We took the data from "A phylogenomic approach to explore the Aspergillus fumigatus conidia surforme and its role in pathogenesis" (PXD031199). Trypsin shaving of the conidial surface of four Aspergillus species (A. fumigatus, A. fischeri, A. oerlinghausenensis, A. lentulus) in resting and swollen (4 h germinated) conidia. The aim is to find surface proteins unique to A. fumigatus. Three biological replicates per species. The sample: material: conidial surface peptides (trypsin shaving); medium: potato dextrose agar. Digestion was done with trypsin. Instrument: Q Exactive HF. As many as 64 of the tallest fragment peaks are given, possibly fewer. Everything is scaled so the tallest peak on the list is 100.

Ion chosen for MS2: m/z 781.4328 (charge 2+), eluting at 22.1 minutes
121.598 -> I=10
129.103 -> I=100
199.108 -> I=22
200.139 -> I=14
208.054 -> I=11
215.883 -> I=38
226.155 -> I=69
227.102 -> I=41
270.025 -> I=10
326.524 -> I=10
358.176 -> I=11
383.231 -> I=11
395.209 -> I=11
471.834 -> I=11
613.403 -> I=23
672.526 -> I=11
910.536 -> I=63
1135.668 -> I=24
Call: no confident match